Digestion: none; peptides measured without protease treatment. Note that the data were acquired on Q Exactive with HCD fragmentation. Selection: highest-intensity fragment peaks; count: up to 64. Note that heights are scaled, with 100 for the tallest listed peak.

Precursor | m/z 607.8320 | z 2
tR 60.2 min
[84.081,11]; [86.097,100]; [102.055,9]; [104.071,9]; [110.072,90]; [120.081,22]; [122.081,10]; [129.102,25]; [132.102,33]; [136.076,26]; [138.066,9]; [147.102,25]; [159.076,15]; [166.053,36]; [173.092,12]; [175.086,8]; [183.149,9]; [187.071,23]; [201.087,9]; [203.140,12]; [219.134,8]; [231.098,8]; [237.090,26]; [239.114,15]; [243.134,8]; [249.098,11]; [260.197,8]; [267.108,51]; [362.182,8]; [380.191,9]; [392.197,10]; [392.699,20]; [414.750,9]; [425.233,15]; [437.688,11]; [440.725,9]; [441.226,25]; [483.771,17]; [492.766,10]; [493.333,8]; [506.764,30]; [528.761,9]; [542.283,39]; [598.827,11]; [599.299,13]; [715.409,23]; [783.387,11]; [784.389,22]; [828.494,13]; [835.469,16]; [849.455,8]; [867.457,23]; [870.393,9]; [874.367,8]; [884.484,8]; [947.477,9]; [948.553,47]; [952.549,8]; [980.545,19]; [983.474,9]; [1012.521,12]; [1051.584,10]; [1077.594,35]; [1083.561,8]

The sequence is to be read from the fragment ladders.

Converting the precursor at m/z 607.8320 (2+) to neutral mass gives 1213.649 Da.

y series from the C-terminal end, starting value H2O + H+ (19.018):
y1 132.102: +113.084 = L/I
y2 203.140: +71.038 = A
y ion 835.469: +632.329 = an unresolved gap
y ion 948.553: +113.084 = L/I
y ion 1077.594: +129.041 = E
Step from the last y ion to MH+: 137.06 = H

From the N-terminus, the b series, with one proton (1.007) as its origin:
b2 267.108: +266.101 = a mass that would fit E + H
b3 380.191: +113.083 = L/I
b ion 849.455: +469.264 = an unresolved gap
b ion 1012.521: +163.066 = Y
b ion 1083.561: +71.040 = A
Delta (MH+ - H2O - last b): 113.09 = L/I

These singly charged ions give only part of the sequence: HEL[469.264]YAL. I and L are not distinguished.

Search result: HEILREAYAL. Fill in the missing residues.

The gap of 469.264 is LREA, calculated 469.265.
Peptide mass: 1213.646 Da (calculated).

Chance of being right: 99%
Annotation: imm(L/I) 86.097, imm(E) 102.055, imm(H) 110.072, y1+ 132.102, imm(Y) 136.076, int EA-CO 173.092, int EA 201.087, y2+ 203.140, a2+ 239.114, int EI 243.134, b2-H2O+ 249.098, b2+ 267.108, b3-H2O+ 362.182, b3+ 380.191, b7++ 425.233, b8++ 506.764, b9++ 542.283, precursor-H2O++ 598.827, y7+ 835.469, b7+ 849.455, y8+ 948.553, b8+ 1012.521, y9+ 1077.594, b9+ 1083.561